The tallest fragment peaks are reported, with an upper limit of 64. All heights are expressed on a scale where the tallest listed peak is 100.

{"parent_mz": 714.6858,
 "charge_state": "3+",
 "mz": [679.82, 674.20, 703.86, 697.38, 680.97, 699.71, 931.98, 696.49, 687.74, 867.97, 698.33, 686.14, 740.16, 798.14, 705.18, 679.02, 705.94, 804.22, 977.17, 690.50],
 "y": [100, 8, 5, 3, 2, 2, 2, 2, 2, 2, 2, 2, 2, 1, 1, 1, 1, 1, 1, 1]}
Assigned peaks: no assignments
Possible peptides:
* (+57.02)-MVSALQQQQQQQQQQQR	very weak
Observed mass: 2141.036 Da

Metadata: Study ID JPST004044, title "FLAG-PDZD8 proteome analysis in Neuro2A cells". Species of origin: Mus musculus. The study identifies proteins that associate with PDZD8 in mouse neuroblastoma Neuro2A cells. FLAG-PDZD8 complexes were immunopurified from cells stably expressing FLAG-PDZD8 or a control vector, and peptides found in the control were subtracted to define PDZD8 interactors. The proteins were cleaved with trypsin. The peptides were measured on LTQ Orbitrap. Expect fragment mass errors of up to 0.5 m/z.